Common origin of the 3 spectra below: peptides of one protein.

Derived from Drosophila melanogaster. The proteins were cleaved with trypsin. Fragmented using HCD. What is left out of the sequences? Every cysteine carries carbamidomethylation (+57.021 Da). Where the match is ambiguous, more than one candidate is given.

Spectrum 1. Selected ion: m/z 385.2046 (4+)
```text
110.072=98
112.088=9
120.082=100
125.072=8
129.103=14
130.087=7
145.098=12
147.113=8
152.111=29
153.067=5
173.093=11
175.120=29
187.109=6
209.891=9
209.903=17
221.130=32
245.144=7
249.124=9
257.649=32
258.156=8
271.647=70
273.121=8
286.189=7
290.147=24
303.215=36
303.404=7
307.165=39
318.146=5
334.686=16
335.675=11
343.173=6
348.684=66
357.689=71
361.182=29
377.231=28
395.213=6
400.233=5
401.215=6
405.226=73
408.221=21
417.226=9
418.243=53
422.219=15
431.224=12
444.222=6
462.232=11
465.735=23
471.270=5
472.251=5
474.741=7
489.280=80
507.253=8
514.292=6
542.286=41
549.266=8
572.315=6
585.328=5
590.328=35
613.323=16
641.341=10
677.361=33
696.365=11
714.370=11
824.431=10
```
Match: RTFHATFSTADRK
Probability correct: 0.99
Peak identities: Imm-H at 110.07, Imm-R-NH3 at 112.09, Imm-F at 120.08, y1-H2O at 129.10, y1-NH3 at 130.09, AT-CO internal at 145.10, y1 at 147.11, y2^2 at 152.11, AT internal at 173.09, TF-CO internal at 221.13, y4^2 at 245.14, TF internal at 249.12, b2 at 258.16, b4^2 at 271.65, y2-NH3 at 286.19, y2 at 303.22, b5^2 at 307.17, ADR internal at 343.17, b6-H2O^2 at 348.68, b6^2 at 357.69, a3 at 377.23, y3-H2O at 400.23, y3-NH3 at 401.22, b3 at 405.23, y3 at 418.24, b7-H2O^2 at 422.22, b7^2 at 431.22, TADR internal at 444.22, b8-H2O^2 at 465.74, y4-H2O at 471.27, y4-NH3 at 472.25, b8^2 at 474.74, y4 at 489.28, a4 at 514.29, b4 at 542.29, y5-H2O at 572.32, a5 at 585.33, y5 at 590.33, b5 at 613.32, y6 at 677.36, b6-H2O at 696.37, b6 at 714.37, y7 at 824.43

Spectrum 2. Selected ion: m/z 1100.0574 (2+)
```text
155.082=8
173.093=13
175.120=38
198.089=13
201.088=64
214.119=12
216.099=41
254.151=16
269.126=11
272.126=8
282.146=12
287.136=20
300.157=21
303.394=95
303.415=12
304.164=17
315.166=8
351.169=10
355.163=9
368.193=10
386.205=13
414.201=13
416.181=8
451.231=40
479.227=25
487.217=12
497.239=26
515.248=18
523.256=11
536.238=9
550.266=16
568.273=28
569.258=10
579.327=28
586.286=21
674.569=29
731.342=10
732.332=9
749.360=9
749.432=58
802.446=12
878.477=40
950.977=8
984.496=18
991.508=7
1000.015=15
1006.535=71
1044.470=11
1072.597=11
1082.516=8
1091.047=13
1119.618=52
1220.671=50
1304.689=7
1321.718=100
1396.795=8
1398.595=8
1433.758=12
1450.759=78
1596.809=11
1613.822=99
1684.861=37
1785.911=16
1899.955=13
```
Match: EAVNTAYETTLQEGLKFER
Probability correct: 0.99
Peak identities: a2 at 173.09, y1 at 175.12, NT-H2O internal at 198.09, b2 at 201.09, VN internal at 214.12, NT internal at 216.10, b3-H2O at 282.15, y2-NH3 at 287.14, b3 at 300.16, y2 at 304.16, VNT internal at 315.17, a4 at 386.21, b4 at 414.20, y3 at 451.23, b5-H2O at 497.24, b5 at 515.25, b6-H2O at 568.27, b6-NH3 at 569.26, y4 at 579.33, b6 at 586.29, b7-H2O at 731.34, y6 at 749.43, y7 at 878.48, y17-NH3^2 at 991.51, y17^2 at 1000.02, y8 at 1006.54, parent-H2O^2 at 1091.05, y9 at 1119.62, y10 at 1220.67, y11-NH3 at 1304.69, y11 at 1321.72, y12 at 1450.76, y13-NH3 at 1596.81, y13 at 1613.82, y14 at 1684.86, y15 at 1785.91, y16 at 1899.96

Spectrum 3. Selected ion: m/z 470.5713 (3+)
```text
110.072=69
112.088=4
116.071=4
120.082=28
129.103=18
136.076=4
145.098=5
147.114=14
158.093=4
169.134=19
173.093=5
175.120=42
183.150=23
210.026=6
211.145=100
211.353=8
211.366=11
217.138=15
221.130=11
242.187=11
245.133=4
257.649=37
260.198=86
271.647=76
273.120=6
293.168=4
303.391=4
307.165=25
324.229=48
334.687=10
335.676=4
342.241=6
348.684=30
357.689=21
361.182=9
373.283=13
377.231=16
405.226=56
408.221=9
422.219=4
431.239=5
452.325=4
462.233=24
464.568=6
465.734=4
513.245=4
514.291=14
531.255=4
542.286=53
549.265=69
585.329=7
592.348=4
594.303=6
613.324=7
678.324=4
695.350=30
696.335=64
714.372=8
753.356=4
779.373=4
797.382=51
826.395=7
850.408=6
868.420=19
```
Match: RTFHATFSTADR
Probability correct: 0.99
Peak identities: Imm-H at 110.07, Imm-R-NH3 at 112.09, Imm-F at 120.08, AT-CO internal at 145.10, y1-NH3 at 158.09, AT internal at 173.09, y1 at 175.12, b4^2 at 271.65, y2-NH3 at 273.12, b5^2 at 307.17, b6-H2O^2 at 348.68, b6^2 at 357.69, y3 at 361.18, a3 at 377.23, b3 at 405.23, b7-H2O^2 at 422.22, y4 at 462.23, parent-H2O^3 at 464.57, b8-H2O^2 at 465.73, a4 at 514.29, y5-H2O at 531.26, b4 at 542.29, y5 at 549.27, a5 at 585.33, b5 at 613.32, y6-H2O at 678.32, y6 at 696.34, b6 at 714.37, y7-H2O at 779.37, y7 at 797.38, y8-H2O at 850.41, y8 at 868.42

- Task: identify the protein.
  Probable enoyl-CoA hydratase, mitochondrial (Echs1, Q7JR58).

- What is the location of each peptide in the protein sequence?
  EAVNTAYETTLQEGLKFER (247-265), RTFHATFSTADR (266-277), RTFHATFSTADRK (266-278).

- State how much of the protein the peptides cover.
  Coverage = 32/295 residues = 11%.